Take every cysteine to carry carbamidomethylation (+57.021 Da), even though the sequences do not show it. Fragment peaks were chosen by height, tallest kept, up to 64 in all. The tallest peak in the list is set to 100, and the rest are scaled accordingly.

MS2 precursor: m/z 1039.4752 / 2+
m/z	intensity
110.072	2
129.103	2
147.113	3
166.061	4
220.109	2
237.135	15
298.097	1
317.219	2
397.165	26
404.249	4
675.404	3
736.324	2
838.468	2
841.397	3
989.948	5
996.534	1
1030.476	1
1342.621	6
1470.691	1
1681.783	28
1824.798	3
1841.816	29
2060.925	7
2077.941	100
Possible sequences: {"VHCPNQGCESAYGTLSGLK": "99%"}
Modifications: only the fixed ones
Molecular formula: C86H136N26O30S2
Monoisotopic mass: 2076.9357 Da
Mass error: +0.1 ppm
Cleavages seen: 11 of 18
From protein: Zinc finger protein 512 (ZNF512, A0A8V0Y7S3)
Location: 415-433
What each peak is:
parent	2077.941
y17	1841.816
y16	1681.783
b3	397.165
b2	237.135
y13	1342.621
y18(2+)	989.948
y4	404.249
y7	675.404
y16(2+)	841.397
y1	147.113
y17-NH3	1824.798
y3	317.219
Imm-H	110.072
y8	838.468
y1-H2O	129.103
b6	736.324
y14	1470.691
int HC	298.097
y10	996.534
parent-H2O(2+)	1030.476

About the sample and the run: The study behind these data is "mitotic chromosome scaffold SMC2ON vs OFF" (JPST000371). The sample derives from Gallus gallus. Sample conditions: material: mitotic chromosome scaffold; silac mix: SMC2 on versus SMC2 off. The sample was digested using trypsin. MS used: LTQ Orbitrap Velos.